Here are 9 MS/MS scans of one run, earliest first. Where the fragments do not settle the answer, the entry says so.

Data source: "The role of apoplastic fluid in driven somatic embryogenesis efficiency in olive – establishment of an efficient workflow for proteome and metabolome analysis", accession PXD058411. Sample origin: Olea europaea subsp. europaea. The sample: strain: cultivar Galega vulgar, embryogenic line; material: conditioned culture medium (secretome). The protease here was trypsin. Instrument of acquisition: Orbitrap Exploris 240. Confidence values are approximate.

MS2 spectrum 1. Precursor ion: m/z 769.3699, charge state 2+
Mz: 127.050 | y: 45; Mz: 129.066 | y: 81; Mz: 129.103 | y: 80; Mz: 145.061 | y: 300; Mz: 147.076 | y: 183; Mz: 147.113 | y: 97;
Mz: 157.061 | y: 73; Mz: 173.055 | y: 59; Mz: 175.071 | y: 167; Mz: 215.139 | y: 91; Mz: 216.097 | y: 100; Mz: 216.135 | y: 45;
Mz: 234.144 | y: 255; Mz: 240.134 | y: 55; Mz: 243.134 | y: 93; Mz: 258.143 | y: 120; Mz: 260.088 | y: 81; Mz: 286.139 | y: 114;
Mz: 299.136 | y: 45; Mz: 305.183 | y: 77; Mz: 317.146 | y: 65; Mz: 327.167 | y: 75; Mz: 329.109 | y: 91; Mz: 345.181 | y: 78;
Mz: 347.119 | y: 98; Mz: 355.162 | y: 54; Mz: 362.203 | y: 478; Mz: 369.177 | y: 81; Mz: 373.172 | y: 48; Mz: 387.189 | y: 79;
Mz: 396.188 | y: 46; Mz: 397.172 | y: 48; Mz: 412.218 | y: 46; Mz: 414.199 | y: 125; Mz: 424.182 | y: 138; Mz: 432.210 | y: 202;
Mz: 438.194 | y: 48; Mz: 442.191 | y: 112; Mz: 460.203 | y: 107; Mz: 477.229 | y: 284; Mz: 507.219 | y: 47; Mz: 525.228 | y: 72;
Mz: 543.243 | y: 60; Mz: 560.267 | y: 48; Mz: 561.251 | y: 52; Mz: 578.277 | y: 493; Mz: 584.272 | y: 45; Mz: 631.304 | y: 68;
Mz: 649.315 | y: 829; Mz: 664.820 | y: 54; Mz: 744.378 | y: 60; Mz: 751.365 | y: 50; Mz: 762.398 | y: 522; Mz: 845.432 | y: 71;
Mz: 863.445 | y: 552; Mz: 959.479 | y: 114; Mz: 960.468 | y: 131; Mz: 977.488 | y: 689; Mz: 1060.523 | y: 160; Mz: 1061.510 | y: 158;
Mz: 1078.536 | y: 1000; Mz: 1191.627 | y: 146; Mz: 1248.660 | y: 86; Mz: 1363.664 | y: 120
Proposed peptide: SSN[Deamidated]GLTNTLATDGASK 0.99
Calculated mass: 1536.7267 Da
Intensity explained: 86%
Bond coverage: 13 of 15
Organism: Olea europaea
Precursor neutral mass: 1536.725 Da
Fragment matches:
y1	147.113
y2	234.144
y3	305.183
y4	362.203
y5	477.229
y6	578.277
y7	649.315
y8	762.398
y9	863.445
y10	977.488
y11	1078.536
y12	1191.627
y14	1363.664
b2	175.071
b4	347.119
b5	460.203
b6	561.251
b10	960.468
b11	1061.510
y1-18	129.103
y2-18	216.135
y4-17	345.181
y6-18	560.267
y7-18	631.304
y9-18	845.432
y10-18	959.479
y11-18	1060.523
b2-18	157.061
b4-18	329.109
b5-18	442.191
b6-18	543.243
a2	147.076
a5	432.210
int(GA)	129.066
int(N[Deamidated]G-28)	145.061
int(N[Deamidated]G)	173.055
int(LT)	215.139
int(TN)	216.097
int(SN[Deamidated]G)	260.088
int(N[Deamidated]GL)	286.139
int(TNT-18)	299.136
int(TNT)	317.146
int(SN[Deamidated]GL)	373.172
int(N[Deamidated]GLT)	387.189

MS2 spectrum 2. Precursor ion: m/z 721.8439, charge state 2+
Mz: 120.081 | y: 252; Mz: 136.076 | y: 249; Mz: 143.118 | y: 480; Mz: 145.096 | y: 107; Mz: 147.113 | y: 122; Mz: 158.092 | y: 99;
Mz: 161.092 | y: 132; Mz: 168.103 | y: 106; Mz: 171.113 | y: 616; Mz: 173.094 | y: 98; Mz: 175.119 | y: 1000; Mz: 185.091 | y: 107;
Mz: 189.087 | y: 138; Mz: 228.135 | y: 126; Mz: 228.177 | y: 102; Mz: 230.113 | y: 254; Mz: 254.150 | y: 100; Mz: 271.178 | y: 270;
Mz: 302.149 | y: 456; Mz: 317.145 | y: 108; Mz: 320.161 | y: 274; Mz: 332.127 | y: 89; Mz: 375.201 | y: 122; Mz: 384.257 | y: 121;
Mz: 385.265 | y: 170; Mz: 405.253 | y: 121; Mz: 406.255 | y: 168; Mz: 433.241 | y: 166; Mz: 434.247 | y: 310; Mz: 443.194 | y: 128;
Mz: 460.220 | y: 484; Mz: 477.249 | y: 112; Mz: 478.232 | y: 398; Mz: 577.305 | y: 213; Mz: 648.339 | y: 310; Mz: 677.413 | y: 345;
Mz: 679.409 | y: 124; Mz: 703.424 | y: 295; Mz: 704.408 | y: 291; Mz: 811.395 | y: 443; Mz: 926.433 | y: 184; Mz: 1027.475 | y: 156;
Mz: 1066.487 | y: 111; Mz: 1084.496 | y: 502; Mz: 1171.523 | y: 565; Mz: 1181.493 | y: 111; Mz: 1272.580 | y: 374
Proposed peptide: VATSGTDYAVW[Oxidation]EK 0.75
Precursor neutral mass: 1441.673 Da
Fragment matches:
y1	147.113
y3	478.232
y4	577.305
y5	648.339
y6	811.395
y7	926.433
y8	1027.475
y9	1084.496
y10	1171.523
y11	1272.580
b2	171.113
y3-18	460.220
y9-18	1066.487
b3-18	254.150
a2	143.118
int(AT-28)	145.096
int(TS-28)	161.092
int(AT)	173.094
int(TS)	189.087
int(VW[Oxidation])	302.149
int(ATSG)	317.145
int(W[Oxidation]E)	332.127
imm Y	136.076

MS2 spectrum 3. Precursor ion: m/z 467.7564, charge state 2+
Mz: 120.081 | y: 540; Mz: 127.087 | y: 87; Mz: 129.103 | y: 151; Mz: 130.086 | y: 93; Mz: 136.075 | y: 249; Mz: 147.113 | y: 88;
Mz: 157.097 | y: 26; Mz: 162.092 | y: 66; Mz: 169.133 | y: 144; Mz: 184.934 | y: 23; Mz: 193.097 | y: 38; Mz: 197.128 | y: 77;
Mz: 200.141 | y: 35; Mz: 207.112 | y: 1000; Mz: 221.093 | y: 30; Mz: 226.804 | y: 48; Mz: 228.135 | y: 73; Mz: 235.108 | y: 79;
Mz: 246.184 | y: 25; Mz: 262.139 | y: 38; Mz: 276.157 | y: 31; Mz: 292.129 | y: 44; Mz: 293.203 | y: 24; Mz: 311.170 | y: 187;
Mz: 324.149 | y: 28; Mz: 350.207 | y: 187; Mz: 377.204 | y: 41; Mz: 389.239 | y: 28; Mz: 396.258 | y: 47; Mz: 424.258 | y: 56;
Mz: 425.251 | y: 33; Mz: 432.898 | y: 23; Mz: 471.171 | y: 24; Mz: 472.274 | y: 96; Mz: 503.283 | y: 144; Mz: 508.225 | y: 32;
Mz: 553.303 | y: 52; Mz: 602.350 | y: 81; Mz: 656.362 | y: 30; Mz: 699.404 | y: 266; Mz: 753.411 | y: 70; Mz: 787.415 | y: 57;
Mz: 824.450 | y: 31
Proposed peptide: SFPVNLEK selected as M+1 0.99
Calculated mass: 932.4967 Da
Intensity explained: 72%
Bond coverage: 6 of 7
Organism: Olea europaea
Precursor neutral mass: 933.498 Da (M+1 peak)
Fragment matches:
y1	147.113
y2	276.157
y3	389.239
y4	503.283
y5	602.350
y6	699.404
y6^2	350.207
b2	235.108
y1-18	129.103
y1-17	130.086
a2	207.112
int(PV-28)	169.133
int(PV)	197.128
int(NL-28)	200.141
int(NL)	228.135
int(PVN)	311.170
int(PVNL)	424.258
imm F	120.081

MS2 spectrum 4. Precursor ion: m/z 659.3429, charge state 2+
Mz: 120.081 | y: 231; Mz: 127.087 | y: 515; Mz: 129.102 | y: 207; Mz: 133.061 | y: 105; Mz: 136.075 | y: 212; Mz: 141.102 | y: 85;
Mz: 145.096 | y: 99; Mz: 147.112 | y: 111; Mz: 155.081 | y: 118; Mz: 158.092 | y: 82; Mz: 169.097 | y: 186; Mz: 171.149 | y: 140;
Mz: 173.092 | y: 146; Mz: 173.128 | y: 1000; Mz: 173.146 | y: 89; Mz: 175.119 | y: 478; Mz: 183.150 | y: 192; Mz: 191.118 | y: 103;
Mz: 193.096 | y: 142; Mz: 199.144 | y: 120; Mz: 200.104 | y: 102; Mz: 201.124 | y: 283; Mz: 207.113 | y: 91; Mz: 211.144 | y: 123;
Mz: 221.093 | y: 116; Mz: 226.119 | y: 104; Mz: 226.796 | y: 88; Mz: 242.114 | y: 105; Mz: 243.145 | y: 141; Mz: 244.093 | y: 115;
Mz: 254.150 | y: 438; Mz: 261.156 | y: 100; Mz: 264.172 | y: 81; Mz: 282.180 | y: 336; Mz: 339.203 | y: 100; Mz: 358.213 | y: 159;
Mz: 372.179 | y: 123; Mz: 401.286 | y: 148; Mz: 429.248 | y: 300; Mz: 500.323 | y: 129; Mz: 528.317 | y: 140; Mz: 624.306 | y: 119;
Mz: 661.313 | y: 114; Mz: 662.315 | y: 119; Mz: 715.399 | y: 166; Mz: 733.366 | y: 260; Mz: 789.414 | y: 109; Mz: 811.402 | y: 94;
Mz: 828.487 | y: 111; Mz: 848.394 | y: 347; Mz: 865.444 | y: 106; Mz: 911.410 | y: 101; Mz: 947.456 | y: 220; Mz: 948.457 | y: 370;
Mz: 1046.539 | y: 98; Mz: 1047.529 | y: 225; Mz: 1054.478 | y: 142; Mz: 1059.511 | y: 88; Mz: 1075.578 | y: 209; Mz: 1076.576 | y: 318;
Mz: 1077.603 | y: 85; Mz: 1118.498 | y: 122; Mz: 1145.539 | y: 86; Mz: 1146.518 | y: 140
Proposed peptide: ATVVVDGVSEWR 0.99
Calculated mass: 1316.6725 Da
Intensity explained: 20%
Bond coverage: 6 of 11
Precursor neutral mass: 1316.671 Da
Fragment matches:
y1	175.119
y6	733.366
y7	848.394
y8	947.456
y9	1046.539
b2	173.092
y1-17	158.092
b2-18	155.081
b3-18	254.150
a2	145.096

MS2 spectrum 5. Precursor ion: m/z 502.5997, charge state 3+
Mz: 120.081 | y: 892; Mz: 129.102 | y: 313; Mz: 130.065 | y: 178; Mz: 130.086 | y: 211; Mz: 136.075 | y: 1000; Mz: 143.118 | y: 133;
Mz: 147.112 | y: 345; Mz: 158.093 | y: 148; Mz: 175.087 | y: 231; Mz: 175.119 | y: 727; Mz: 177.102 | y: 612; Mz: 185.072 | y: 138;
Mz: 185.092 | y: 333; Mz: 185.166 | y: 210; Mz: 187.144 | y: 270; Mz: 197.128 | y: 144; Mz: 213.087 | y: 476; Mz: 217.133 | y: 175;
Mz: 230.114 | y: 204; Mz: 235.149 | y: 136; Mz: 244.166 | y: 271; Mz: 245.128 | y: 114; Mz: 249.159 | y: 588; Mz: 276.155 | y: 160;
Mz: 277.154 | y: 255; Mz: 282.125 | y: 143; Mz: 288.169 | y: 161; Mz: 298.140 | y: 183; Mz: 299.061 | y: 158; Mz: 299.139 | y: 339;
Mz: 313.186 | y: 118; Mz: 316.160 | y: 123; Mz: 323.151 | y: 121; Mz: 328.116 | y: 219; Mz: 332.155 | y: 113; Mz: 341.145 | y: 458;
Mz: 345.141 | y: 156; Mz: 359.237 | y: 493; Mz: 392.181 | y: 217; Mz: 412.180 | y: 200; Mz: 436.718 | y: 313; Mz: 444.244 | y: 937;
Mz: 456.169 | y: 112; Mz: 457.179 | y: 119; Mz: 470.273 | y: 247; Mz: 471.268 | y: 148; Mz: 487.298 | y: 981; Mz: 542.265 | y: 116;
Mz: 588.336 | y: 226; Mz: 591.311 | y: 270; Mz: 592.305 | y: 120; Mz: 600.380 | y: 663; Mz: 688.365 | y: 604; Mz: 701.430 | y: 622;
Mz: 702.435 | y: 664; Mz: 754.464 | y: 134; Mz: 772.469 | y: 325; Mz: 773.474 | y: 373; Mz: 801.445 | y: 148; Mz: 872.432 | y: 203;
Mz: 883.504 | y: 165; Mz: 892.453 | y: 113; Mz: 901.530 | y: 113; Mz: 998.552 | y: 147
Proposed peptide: IYDPDQATLQALR selected as M+2 0.99
Calculated mass: 1502.7729 Da
Intensity explained: 45%
Bond coverage: 8 of 12
Organism: Olea europaea
Precursor neutral mass: 1504.777 Da (M+2 peak)
Fragment matches:
y1	175.119
y3	359.237
y4	487.298
y5	600.380
y6	701.430
y7	772.469
b2	277.154
b3	392.181
y1-17	158.093
y4-17	470.273
y7-18	754.464
y8-17	883.504
a2	249.159
int(LQA)	313.186
int(DPD)	328.116
int(PDQ)	341.145
int(PDQA)	412.180
int(DPDQ)	456.169
imm Y	136.075
y6 isotope	702.435
y7 isotope	773.474

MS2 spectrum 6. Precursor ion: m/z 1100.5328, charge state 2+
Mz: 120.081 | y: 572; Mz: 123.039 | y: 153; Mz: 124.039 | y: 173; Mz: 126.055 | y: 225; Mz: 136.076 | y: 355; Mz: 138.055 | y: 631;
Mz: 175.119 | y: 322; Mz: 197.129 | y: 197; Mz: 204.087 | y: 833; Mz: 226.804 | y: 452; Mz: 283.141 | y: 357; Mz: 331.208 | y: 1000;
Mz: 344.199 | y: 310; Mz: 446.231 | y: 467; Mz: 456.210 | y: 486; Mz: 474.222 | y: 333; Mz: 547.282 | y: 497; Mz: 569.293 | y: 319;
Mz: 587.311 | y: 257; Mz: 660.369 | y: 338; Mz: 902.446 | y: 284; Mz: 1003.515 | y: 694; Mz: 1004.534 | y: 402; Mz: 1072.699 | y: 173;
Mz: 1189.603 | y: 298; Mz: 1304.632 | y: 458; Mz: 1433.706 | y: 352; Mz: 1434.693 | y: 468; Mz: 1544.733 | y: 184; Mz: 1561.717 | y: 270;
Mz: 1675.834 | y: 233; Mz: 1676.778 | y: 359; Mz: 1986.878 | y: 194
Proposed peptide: ITFYNQEDSVTNQLTN[Deamidated]GVR 0.99
Calculated mass: 2199.0444 Da
Intensity explained: 50%
Bond coverage: 10 of 18
Organism: Olea europaea
Precursor neutral mass: 2199.051 Da
Fragment matches:
y1	175.119
y3	331.208
y4	446.231
y5	547.282
y6	660.369
y9	1003.515
y11	1189.603
y12	1304.632
y13	1433.706
y14	1561.717
y14-17	1544.733
b2-18	197.129
b3-18	344.199
imm F	120.081
imm Y	136.076

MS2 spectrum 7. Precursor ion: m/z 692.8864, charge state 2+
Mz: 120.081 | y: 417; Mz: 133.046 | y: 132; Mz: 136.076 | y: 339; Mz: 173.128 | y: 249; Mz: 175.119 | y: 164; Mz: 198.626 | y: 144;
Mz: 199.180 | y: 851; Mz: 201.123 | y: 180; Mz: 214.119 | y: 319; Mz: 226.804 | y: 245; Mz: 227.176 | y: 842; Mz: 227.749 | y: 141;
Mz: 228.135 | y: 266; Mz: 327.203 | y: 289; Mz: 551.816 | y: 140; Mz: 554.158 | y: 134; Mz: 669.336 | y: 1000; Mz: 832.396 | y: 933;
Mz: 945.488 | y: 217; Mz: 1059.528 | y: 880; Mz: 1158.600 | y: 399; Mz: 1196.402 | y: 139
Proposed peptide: LLVNIYPYFSR 0.99
Calculated mass: 1383.7551 Da
Intensity explained: 82%
Bond coverage: 6 of 10
Precursor neutral mass: 1383.758 Da
Fragment matches:
y1	175.119
y5	669.336
y6	832.396
y7	945.488
y8	1059.528
y9	1158.600
b2	227.176
a2	199.180
int(VN)	214.119
int(NI)	228.135
int(LVN)	327.203
imm F	120.081
imm Y	136.076

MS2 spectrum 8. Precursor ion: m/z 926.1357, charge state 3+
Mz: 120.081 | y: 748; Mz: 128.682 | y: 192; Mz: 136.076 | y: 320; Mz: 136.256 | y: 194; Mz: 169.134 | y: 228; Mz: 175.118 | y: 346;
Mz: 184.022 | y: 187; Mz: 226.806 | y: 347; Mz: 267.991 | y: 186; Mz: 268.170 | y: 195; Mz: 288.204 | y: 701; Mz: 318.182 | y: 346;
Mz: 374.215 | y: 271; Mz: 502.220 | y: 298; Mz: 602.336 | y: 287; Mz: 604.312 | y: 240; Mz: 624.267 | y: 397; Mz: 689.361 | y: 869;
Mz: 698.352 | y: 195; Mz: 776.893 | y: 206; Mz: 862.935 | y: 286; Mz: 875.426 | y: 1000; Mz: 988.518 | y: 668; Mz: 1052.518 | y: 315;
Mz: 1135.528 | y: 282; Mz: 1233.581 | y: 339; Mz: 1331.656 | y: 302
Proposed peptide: TNSQAPVSGPLPAGPADDILWSIDQAR 0.90
Calculated mass: 2775.3828 Da
Intensity explained: 49%
Bond coverage: 10 of 26
Organism: Olea europaea
Precursor neutral mass: 2775.385 Da
Fragment matches:
y1	175.118
y3	374.215
y5	602.336
y6	689.361
y7	875.426
y8	988.518
y11	1331.656
y16^2	862.935
b5	502.220
b7	698.352
b11	1052.518

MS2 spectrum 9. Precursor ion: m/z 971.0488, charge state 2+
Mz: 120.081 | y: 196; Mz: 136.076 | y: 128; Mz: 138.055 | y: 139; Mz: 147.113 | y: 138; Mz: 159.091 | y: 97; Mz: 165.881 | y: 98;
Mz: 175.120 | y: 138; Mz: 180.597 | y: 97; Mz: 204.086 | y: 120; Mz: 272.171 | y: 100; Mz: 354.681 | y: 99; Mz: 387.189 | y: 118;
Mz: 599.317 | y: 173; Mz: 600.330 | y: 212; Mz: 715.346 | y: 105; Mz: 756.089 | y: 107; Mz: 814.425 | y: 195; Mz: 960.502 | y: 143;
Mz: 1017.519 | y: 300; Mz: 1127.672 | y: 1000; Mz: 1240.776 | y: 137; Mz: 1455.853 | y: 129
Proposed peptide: IGTDVTNLPSATDIIGILK 0.90
Calculated mass: 1940.0830 Da
Intensity explained: 43%
Bond coverage: 5 of 18
Organism: Olea europaea
Precursor neutral mass: 1940.083 Da
Fragment matches:
y1	147.113
y11	1127.672
y12	1240.776
y14	1455.853
b4	387.189
b8	814.425